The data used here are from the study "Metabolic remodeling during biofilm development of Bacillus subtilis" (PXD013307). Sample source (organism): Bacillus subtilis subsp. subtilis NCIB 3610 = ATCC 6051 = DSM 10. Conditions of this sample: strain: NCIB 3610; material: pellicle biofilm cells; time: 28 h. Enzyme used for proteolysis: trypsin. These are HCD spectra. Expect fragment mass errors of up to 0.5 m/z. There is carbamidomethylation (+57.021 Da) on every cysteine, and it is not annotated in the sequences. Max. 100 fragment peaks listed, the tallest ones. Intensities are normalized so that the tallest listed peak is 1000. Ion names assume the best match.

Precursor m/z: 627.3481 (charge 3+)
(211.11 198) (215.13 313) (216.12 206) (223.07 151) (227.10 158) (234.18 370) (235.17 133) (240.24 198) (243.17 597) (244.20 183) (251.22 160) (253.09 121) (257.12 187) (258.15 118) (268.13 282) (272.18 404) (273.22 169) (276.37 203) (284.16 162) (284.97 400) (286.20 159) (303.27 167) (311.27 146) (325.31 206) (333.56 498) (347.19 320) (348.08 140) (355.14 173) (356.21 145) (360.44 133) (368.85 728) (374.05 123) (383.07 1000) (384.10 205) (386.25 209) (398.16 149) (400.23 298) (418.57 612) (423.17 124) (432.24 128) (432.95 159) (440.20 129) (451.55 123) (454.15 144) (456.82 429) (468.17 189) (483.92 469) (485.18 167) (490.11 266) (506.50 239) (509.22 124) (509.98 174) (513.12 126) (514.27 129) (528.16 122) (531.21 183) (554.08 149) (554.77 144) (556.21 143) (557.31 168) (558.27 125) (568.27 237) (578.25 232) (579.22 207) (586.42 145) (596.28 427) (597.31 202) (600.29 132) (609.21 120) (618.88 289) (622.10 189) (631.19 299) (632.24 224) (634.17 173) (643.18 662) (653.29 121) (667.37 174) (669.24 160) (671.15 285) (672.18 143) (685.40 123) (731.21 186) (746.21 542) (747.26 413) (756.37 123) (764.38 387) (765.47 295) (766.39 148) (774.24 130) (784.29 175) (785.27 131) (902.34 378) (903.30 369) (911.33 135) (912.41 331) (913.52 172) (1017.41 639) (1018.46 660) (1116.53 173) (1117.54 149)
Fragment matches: y2 at 234.18, b2 at 257.12, y3 at 347.19, b3 at 386.25, b8^2 at 432.24, y4 at 483.92, y9^2 or b10-H2O^2 at 509.22, b5-H2O at 578.25, b5 at 596.28, b5+i at 597.31, y5 at 631.19, y12^2 at 643.18, y6 at 746.21, b7 at 764.38, y8 at 902.34, y9 at 1017.41, y10 at 1116.53, y10+i at 1117.54
Plausible peptides:
* KKEPIPAVDGVDFHISK | secure, 99%
PTMs: none; Chemical formula: C86H138N22O25; Theoretical neutral mass: 1879.0203 Da; Error: +1.1 ppm; Bond coverage: 11 of 16; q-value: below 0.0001; Protein's organism: Bacillus subtilis; Order not shown by the fragments: P4-I5, P6-A7, G10-V11, S16-K17